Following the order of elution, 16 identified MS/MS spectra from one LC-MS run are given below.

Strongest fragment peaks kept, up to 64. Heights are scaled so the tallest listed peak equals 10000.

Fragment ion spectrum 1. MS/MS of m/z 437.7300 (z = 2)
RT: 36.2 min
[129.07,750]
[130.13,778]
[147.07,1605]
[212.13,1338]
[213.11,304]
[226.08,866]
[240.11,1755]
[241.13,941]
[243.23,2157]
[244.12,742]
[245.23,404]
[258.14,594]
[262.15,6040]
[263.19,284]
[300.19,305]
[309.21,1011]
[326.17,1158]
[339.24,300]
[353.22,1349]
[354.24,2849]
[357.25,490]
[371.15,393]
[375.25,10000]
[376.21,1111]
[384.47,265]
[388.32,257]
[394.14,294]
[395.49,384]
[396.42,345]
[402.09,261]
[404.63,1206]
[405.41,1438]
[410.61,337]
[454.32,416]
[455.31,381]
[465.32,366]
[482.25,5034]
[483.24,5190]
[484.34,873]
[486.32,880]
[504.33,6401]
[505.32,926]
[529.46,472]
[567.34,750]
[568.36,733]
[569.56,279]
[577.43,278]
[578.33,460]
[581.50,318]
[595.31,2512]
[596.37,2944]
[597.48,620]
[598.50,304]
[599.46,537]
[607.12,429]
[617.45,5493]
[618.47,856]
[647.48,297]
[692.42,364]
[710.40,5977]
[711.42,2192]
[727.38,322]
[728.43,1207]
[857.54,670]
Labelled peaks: 129.07 y1-18 | 130.13 y1-17 | 147.07 y1 | 240.11 b2-18 | 258.14 b2 | 262.15 y2 | 309.21 y5^2 | 353.22 b3-18 | 354.24 b3-17 | 357.25 y3-18 | 371.15 b3 | 375.25 y3 | 376.21 y3 M+1 | 482.25 b4-18 | 483.24 b4-17 | 484.34 b4-17 M+1 | 486.32 y4-18 | 504.33 y4 | 505.32 y4 M+1 | 595.31 b5-18 | 596.37 b5-17 | 597.48 b5-17 M+1 | 599.46 y5-18 | 617.45 y5 | 618.47 y5 M+1 | 710.40 b6-18 | 711.42 b6-18 M+1 | 728.43 b6
Sequences that fit:
1) QELEIDK - 0.99

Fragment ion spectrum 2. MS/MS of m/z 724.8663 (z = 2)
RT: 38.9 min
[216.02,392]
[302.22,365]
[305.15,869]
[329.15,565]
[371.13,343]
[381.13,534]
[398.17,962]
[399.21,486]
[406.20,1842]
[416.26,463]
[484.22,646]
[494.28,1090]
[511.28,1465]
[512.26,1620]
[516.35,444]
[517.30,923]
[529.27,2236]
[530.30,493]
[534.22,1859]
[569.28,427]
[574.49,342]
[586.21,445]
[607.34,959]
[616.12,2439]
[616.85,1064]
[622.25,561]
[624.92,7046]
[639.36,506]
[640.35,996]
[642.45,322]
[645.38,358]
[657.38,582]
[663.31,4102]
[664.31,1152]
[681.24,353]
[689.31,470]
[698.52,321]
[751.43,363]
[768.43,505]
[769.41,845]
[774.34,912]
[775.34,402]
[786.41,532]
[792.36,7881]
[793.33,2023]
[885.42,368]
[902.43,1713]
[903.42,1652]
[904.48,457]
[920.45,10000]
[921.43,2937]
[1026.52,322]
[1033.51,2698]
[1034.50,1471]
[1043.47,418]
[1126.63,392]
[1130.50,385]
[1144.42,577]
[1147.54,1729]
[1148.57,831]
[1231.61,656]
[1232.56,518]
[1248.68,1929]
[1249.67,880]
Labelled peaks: 302.22 b3 | 305.15 y3 | 398.17 b4-18 | 406.20 y4 | 416.26 b4 | 511.28 b5-18 | 512.26 b5-17 | 516.35 y5-18 | 517.30 y9^2 or y5-17 | 529.27 b5 | 530.30 b5 M+1 | 534.22 y5 | 574.49 y10^2 | 624.92 y11^2 | 639.36 b6-18 | 640.35 b6-17 | 645.38 y6-18 | 657.38 b6 | 663.31 y6 | 664.31 y6 M+1 | 681.24 y12^2 | 768.43 b7-18 | 769.41 b7-17 | 774.34 y7-18 | 786.41 b7 | 792.36 y7 | 793.33 y7 M+1 | 902.43 y8-18 | 920.45 y8 | 921.43 y8 M+1 | 1026.52 b9-17 | 1033.51 y9 | 1034.50 y9 M+1 | 1043.47 b9 | 1126.63 b10-18 | 1130.50 y10-17 | 1144.42 b10 | 1147.54 y10 | 1148.57 y10 M+1 | 1248.68 y11 | 1249.67 y11 M+1
Sequences that fit:
1) SITNLQEEQTSAK - 0.99

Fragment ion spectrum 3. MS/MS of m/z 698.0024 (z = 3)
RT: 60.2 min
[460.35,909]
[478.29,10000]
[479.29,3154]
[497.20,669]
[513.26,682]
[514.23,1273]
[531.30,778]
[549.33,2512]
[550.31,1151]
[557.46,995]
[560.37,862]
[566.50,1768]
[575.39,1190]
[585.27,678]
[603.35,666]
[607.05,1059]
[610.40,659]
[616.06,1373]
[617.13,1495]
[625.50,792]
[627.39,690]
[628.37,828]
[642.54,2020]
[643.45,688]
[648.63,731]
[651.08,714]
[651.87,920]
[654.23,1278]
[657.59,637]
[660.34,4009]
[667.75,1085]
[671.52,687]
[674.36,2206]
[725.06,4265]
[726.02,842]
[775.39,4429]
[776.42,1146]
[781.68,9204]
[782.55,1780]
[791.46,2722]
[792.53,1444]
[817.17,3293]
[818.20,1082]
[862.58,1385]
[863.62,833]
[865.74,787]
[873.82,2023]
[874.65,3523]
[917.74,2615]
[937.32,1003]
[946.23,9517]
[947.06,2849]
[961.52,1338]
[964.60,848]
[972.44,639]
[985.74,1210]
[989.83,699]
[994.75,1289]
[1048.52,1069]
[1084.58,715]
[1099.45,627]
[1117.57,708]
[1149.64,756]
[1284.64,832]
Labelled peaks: 460.35 y4-18 or b5 | 478.29 y4 | 479.29 y4 M+1 | 513.26 b6-18 | 514.23 b6-17 | 549.33 y5 | 550.31 y5 M+1 | 610.40 y11^2 | 616.06 b12^2 | 627.39 b7-17 | 642.54 b13-18^2 | 660.34 y19^3 or y6-18 | 667.75 y12^2 | 725.06 y13^2 | 781.68 y14^2 | 791.46 y7 | 792.53 y7 M+1 | 817.17 y15^2 | 862.58 y8 | 863.62 y8 M+1 | 873.82 y16^2 | 917.74 y17^2 | 946.23 y18^2 | 964.60 b19-18^2 | 1099.45 b11-18 | 1117.57 b11
Sequences that fit:
1) NSGSNALNDDELALEAPPHK - 0.99

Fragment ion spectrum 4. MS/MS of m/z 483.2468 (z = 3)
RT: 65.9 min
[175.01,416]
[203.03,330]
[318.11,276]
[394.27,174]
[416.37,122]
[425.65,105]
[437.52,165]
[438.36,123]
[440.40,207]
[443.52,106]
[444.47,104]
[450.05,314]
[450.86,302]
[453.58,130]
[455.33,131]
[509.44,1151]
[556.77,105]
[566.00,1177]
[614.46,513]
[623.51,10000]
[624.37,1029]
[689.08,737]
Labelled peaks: 175.01 a2 | 203.03 b2 | 318.11 b3 | 509.44 y9^2 | 566.00 y10^2 | 614.46 y11-18^2 | 623.51 y11^2 | 689.08 y12^2
Sequences that fit:
1) AMDLTEGHIFVSK - 0.90

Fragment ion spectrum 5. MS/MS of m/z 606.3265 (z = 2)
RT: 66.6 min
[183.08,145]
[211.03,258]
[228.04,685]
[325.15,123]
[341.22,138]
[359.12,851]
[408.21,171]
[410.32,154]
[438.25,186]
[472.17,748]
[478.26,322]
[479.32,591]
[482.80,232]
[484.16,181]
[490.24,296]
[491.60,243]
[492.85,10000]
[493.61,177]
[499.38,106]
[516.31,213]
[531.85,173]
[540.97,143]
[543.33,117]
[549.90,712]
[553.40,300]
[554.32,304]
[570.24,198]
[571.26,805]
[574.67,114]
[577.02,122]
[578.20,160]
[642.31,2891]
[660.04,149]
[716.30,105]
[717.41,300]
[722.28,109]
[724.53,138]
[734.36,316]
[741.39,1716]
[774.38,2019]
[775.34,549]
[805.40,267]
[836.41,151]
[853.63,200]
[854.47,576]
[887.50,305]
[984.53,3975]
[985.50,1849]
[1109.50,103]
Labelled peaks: 211.03 b2-17 | 228.04 b2 | 359.12 y3 | 472.17 y4-18 | 478.26 b5-17 | 490.24 y4 | 492.85 y9^2 | 549.90 y10^2 | 717.41 y6 | 774.38 y7 | 775.34 y7 M+1 | 887.50 y8 | 984.53 y9 | 985.50 y9 M+1
Sequences that fit:
1) INPIGLNMPDK - 0.99

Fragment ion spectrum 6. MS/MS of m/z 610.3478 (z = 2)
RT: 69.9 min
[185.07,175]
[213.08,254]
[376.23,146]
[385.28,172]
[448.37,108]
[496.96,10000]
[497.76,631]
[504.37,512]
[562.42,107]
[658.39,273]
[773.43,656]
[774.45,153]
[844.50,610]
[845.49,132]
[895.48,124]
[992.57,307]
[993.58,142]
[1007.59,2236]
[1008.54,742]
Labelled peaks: 213.08 b2 | 376.23 b3 | 504.37 y9^2 | 658.39 y6 | 773.43 y7 | 774.45 y7 M+1 | 844.50 y8 | 845.49 y8 M+1 | 1007.59 y9 | 1008.54 y9 M+1
Sequences that fit:
1) IVYADGEVLLK - 0.90

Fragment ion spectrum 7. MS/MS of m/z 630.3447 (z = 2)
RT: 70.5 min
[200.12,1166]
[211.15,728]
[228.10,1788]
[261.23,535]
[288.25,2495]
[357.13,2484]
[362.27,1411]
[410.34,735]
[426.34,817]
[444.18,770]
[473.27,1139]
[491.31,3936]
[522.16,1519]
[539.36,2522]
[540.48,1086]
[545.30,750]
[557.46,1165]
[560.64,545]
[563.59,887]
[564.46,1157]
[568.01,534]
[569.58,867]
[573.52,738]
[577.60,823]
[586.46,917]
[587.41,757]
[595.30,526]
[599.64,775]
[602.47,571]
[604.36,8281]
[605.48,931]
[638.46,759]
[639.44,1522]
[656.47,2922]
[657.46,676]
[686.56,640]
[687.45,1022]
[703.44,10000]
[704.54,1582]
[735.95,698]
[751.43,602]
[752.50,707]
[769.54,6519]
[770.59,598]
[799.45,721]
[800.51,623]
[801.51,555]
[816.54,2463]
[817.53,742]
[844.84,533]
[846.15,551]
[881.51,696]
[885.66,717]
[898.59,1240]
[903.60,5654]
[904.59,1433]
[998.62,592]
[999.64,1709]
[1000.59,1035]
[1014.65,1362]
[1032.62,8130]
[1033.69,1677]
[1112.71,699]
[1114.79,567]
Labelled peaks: 200.12 a2 | 211.15 b2-17 | 228.10 b2 | 261.23 y2 | 357.13 b3 | 362.27 y3 | 426.34 b4-18 | 444.18 b4 | 473.27 y4-18 | 491.31 y4 | 539.36 b5-18 | 540.48 b5-18 M+1 | 557.46 b5 | 564.46 y10-18^2 | 573.52 y10^2 | 586.46 y5-18 | 604.36 y5 | 605.48 y5 M+1 | 638.46 b6-18 | 639.44 b6-17 | 656.47 b6 | 657.46 b6 M+1 | 703.44 y6 | 704.54 y6 M+1 | 751.43 b7-18 | 752.50 b7-17 | 769.54 b7 | 770.59 b7 M+1 | 799.45 y7-17 | 816.54 y7 | 817.53 y7 M+1 | 881.51 b8-17 | 885.66 y8-18 | 898.59 b8 | 903.60 y8 | 904.59 y8 M+1 | 999.64 b9 | 1000.59 b9 M+1 | 1014.65 y9-18 | 1032.62 y9 | 1033.69 y9 M+1
Sequences that fit:
1) NLESLVIETNK - 0.99

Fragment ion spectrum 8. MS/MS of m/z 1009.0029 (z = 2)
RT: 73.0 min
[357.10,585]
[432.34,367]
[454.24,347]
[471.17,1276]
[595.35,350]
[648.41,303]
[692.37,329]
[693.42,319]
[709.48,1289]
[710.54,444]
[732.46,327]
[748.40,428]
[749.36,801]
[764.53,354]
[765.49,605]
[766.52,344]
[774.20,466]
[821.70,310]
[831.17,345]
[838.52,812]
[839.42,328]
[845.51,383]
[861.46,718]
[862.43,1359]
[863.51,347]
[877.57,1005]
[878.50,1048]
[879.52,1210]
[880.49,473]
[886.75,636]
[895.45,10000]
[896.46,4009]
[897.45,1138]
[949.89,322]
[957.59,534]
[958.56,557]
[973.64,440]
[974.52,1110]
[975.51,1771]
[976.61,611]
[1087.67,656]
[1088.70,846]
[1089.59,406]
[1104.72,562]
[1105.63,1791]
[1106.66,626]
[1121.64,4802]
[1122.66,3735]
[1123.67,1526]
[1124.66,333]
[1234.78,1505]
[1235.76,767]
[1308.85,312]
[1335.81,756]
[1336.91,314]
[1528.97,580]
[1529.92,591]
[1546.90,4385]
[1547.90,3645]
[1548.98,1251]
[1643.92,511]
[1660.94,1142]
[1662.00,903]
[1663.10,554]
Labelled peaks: 357.10 b3 | 432.34 y4 | 454.24 b4-17 | 471.17 b4 | 595.35 y5 | 692.37 y6-17 | 709.48 y6 | 710.54 y6 M+1 | 765.49 b7-18 | 774.20 y14^2 | 831.17 y15^2 | 838.52 y7 | 839.42 y7 M+1 | 877.57 y8-18 | 878.50 b8-18 or y8-17 | 879.52 b8-17 | 880.49 b8-17 M+1 | 895.45 y8 | 1105.63 b10-17 | 1106.66 b10-17 M+1 | 1121.64 y10 | 1234.78 y11 | 1235.76 y11 M+1 | 1308.85 b12 | 1335.81 y12 | 1336.91 y12 M+1 | 1528.97 y14-18 | 1546.90 y14 | 1547.90 y14 M+1 | 1643.92 y15-17 | 1660.94 y15 | 1662.00 y15 M+1
Sequences that fit:
1) NNQNPNTLIIGENYDGLK - 0.99

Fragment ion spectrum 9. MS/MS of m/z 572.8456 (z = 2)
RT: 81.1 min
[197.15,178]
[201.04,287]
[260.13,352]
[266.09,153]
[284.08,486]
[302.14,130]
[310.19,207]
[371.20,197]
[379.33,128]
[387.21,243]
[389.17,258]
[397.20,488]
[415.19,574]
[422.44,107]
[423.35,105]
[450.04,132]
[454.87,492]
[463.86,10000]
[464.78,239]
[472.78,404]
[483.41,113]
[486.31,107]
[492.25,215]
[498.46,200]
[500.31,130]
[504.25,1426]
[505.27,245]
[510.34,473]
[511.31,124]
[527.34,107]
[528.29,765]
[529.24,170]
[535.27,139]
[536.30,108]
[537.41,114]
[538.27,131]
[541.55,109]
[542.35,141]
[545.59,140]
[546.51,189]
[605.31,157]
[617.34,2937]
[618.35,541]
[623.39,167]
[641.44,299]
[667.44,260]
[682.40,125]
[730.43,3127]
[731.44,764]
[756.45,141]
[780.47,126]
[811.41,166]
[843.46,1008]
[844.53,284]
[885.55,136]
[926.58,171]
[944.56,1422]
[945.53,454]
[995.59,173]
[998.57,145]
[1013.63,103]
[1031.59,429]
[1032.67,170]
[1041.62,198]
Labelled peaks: 201.04 b2 | 260.13 y2 | 284.08 b3-18 | 387.21 a4 | 389.17 y3 | 397.20 b4-18 | 415.19 b4 | 463.86 y8-18^2 | 472.78 y8^2 | 504.25 y4 | 505.27 y4 M+1 | 510.34 b5-18 | 511.31 b5-18 M+1 | 528.29 b5 | 529.24 b5 M+1 | 617.34 y5 | 618.35 y5 M+1 | 641.44 b6 | 730.43 y6 | 731.44 y6 M+1 | 843.46 y7 | 844.53 y7 M+1 | 944.56 y8 | 945.53 y8 M+1 | 1031.59 y9 | 1032.67 y9 M+1
Sequences that fit:
1) ISTLILDEIK - 0.99

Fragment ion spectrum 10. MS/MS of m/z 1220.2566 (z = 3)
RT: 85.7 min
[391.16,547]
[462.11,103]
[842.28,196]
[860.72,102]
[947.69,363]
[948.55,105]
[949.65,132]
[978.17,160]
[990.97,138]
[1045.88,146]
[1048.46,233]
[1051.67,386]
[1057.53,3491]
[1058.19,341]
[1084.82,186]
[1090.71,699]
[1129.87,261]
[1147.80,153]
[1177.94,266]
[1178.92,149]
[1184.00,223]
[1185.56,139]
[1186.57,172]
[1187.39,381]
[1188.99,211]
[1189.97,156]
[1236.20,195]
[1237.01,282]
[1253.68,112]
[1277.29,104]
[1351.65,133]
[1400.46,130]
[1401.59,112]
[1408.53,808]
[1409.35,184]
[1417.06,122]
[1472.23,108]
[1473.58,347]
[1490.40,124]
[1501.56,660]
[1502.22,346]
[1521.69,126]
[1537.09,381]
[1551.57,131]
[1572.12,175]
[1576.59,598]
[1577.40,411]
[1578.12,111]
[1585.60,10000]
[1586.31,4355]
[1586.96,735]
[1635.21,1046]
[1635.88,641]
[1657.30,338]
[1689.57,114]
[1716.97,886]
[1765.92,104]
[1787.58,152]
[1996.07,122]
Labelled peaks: 391.16 b3 | 947.69 y17^2 | 1048.46 y19^2 | 1057.53 y29^3 | 1129.87 y20^2 | 1408.53 y25^2 | 1537.09 y28^2 | 1585.60 y29^2 | 1635.21 y30^2
Sequences that fit:
1) NLYVPAGENTEVNYNSPNYFRPGNPSVFGINSK - 0.90

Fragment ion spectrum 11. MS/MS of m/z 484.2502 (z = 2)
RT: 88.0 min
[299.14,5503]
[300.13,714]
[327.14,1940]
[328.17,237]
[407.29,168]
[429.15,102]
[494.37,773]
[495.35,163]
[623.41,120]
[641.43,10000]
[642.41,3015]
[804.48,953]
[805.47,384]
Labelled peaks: 299.14 a2 | 327.14 b2 | 407.29 y3 | 494.37 y4 | 495.35 y4 M+1 | 623.41 y5-18 | 641.43 y5 | 642.41 y5 M+1 | 804.48 y6 | 805.47 y6 M+1
Sequences that fit:
1) YYFSFLK - 0.99

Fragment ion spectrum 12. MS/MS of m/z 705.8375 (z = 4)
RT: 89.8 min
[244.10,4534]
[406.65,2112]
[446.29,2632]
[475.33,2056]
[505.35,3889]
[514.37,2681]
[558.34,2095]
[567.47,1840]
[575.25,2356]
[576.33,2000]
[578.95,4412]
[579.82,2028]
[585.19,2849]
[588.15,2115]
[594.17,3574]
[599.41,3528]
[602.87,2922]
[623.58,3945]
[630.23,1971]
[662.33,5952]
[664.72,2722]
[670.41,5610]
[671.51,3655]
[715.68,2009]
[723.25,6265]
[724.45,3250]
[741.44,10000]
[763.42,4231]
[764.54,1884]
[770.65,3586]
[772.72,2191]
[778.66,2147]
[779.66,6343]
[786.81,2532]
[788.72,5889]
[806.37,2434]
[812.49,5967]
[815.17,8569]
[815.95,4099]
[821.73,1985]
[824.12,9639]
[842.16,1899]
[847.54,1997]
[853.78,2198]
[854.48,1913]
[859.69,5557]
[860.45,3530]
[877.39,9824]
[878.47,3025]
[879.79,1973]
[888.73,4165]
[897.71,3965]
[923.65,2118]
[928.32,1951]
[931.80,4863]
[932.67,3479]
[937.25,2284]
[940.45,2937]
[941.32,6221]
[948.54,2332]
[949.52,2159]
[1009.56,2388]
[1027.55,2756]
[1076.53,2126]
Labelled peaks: 244.10 y2 | 446.29 y4 | 558.34 y5-17 | 575.25 y5 | 599.41 b5 | 602.87 y11^2 | 662.33 y6 | 670.41 b6 | 723.25 b14^2 | 741.44 b7 | 763.42 y7 | 764.54 y7 M+1 | 788.72 y15^2 | 812.49 b8 | 824.12 y16^2 | 877.39 y8 | 878.47 y8 M+1 | 897.71 y17^2 | 937.25 b18^2 | 940.45 b9 | 941.32 y18^2 | 948.54 y9 | 1009.56 b10-18 | 1027.55 b10 | 1076.53 y10
Sequences that fit:
1) LDQIEAAAQSFAQATAQQANTSESDPK - 0.99

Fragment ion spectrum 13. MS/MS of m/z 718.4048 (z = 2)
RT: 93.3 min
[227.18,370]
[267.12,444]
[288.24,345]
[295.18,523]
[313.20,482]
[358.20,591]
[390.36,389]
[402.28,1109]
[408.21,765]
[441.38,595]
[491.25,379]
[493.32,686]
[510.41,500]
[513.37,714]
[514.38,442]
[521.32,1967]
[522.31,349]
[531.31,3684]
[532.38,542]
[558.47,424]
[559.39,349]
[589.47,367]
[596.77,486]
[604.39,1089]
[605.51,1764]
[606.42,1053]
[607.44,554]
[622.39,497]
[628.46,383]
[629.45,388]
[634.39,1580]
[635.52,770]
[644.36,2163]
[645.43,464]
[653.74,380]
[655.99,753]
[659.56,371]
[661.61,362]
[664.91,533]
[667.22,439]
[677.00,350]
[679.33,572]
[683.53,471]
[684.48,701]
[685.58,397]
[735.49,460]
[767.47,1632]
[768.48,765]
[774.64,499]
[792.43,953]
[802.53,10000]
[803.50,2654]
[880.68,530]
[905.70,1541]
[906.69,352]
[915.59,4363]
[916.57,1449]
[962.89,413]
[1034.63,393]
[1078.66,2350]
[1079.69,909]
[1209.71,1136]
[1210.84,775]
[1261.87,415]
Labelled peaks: 227.18 b2 | 288.24 y2 | 358.20 b3 | 402.28 y3 | 493.32 a4 | 513.37 y4-18 | 521.32 b4 | 522.31 b4 M+1 | 531.31 y4 | 532.38 y4 M+1 | 605.51 y10^2 | 634.39 b5 | 635.52 b5 M+1 | 644.36 y5 | 645.43 y5 M+1 | 684.48 y6-17 | 685.58 y6-17 M+1 | 735.49 b6 | 792.43 b7 | 802.53 y7 | 803.50 y7 M+1 | 905.70 b8 | 906.69 b8 M+1 | 915.59 y8 | 916.57 y8 M+1 | 1034.63 b9 | 1078.66 y9 | 1079.69 y9 M+1 | 1209.71 y10 | 1210.84 y10 M+1 | 1261.87 b11
Sequences that fit:
1) LLMYITGIENIR - 0.99

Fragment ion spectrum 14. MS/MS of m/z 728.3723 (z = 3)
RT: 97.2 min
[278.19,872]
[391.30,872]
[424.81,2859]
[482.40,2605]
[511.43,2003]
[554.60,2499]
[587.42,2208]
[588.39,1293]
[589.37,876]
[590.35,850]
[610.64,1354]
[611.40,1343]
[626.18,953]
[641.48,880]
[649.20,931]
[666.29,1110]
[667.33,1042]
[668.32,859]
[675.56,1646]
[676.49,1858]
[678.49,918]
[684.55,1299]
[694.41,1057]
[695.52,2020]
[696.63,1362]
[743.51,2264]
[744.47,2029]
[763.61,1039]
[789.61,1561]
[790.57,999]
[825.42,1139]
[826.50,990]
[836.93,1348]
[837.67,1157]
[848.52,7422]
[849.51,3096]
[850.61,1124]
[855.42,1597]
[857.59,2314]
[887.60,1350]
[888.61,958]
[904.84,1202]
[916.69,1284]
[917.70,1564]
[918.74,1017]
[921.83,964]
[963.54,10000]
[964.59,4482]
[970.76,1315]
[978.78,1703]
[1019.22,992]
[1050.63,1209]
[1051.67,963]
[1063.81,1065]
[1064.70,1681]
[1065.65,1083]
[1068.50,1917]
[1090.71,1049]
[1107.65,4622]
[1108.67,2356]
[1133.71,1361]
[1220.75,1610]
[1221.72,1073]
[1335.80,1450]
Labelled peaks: 424.81 y7^2 | 482.40 y8^2 | 511.43 b5 | 554.60 b10^2 | 641.48 b6-17 | 649.20 y11^2 | 763.61 y13^2 | 836.93 y14^2 | 848.52 y7 | 849.51 y7 M+1 | 855.42 b15^2 | 887.60 b8 | 888.61 b8 M+1 | 963.54 y8 | 964.59 y8 M+1 | 1019.22 b18^2 | 1050.63 b9 | 1051.67 b9 M+1 | 1107.65 b10 | 1108.67 b10 M+1 | 1133.71 y10 | 1220.75 b11 | 1221.72 b11 M+1 | 1335.80 b12
Sequences that fit:
1) IIANVFDNYGIDPNYVDLK - 0.90

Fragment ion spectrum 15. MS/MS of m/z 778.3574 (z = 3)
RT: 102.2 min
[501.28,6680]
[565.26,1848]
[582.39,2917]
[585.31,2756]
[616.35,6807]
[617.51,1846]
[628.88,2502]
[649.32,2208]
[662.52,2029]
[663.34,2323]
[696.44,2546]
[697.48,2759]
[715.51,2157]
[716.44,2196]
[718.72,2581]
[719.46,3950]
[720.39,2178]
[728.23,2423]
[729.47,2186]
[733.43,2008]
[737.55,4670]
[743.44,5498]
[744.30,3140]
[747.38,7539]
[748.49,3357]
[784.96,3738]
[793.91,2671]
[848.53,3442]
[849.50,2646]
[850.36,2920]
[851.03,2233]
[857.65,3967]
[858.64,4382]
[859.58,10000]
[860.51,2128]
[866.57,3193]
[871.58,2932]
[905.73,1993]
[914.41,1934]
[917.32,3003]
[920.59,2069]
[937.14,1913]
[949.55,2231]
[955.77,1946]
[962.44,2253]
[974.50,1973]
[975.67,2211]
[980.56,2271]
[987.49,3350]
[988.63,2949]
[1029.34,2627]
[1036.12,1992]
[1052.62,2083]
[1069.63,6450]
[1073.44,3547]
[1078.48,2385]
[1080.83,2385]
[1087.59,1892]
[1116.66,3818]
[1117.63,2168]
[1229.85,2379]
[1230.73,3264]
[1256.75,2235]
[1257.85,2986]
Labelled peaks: 501.28 y4 | 585.31 b6-17 | 616.35 y5 | 617.51 y5 M+1 | 743.44 b13^2 | 747.38 y6 | 748.49 y6 M+1 | 784.96 b14-18^2 | 793.91 b14^2 | 848.53 y7 | 850.36 b15-18^2 | 859.58 b15^2 | 866.57 y14^2 | 917.32 b16^2 | 949.55 y8 | 1069.63 b10 | 1078.48 y9
Sequences that fit:
1) GLGEMNPEQLWETTMDPQTR - 0.90

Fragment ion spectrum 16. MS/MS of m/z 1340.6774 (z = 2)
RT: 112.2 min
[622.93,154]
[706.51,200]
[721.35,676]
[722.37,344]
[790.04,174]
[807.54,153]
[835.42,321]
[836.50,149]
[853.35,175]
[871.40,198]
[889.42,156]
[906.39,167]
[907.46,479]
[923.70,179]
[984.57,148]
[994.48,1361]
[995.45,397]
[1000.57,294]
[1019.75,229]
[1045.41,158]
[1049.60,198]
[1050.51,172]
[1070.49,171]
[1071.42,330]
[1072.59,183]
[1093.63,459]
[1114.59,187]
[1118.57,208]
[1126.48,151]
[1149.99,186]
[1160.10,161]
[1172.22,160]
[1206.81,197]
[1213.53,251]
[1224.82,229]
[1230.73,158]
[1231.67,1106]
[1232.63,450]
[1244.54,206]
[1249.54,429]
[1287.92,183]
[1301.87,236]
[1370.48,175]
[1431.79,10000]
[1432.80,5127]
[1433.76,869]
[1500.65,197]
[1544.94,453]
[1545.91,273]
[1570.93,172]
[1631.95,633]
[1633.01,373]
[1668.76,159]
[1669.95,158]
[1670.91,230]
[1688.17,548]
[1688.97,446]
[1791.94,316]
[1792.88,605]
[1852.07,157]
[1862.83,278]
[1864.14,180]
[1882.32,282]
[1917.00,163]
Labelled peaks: 721.35 y6 | 722.37 y6 M+1 | 907.46 y8 | 994.48 y9 | 995.45 y9 M+1 | 1093.63 y10 | 1118.57 b10-18 | 1231.67 b11-18 | 1232.63 b11-18 M+1 | 1249.54 b11 | 1431.79 y13 | 1432.80 y13 M+1 | 1544.94 y14 | 1545.91 y14 M+1 | 1631.95 y15 | 1633.01 y15 M+1 | 1791.94 y16 | 1862.83 y17
Sequences that fit:
1) VVELTEFAC[Carbamidomethyl]SIPQLVSGETQMVSR - 0.90

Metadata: Organisms in this study: Mesomycoplasma hyopneumoniae 232 and Mycoplasma feriruminatoris. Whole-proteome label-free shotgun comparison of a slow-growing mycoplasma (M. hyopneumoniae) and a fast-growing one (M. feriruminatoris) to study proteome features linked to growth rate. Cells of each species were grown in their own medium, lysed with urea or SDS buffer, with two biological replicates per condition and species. Conditions of this sample: strain: 232; material: cells; medium: Hayflick medium without glucose with 0.5% sodium pyruvate; time: 48 h growth. The protease here was trypsin. The mass spectrometer used was LTQ Orbitrap Velos, with CID as the fragmentation method. Low-resolution MS/MS; allow 0.5 m/z on fragment masses.